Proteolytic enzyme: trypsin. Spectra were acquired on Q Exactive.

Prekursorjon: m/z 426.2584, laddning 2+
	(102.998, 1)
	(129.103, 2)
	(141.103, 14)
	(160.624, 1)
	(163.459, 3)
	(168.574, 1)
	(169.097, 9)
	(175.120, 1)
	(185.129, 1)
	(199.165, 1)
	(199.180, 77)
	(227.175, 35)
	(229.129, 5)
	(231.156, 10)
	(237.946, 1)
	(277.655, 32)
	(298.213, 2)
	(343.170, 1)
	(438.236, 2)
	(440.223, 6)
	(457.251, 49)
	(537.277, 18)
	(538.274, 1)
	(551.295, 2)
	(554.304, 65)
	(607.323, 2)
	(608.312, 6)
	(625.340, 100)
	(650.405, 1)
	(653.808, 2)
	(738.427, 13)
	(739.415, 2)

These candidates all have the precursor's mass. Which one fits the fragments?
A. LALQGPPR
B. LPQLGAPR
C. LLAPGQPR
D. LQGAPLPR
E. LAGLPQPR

Which one? C, LLAPGQPR.

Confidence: secure, 99%
What each peak is: y6 625.340, a2 199.180, y5 554.304, y4 457.251, b2 227.175, y5++ 277.655, y5-NH3 537.277, internal-AP-CO 141.103, y7 738.427, internal-AP 169.097, y6-NH3 608.312, y4-NH3 440.223, y4++ 229.129, b3 298.213, internal-LA 185.129, y1 175.120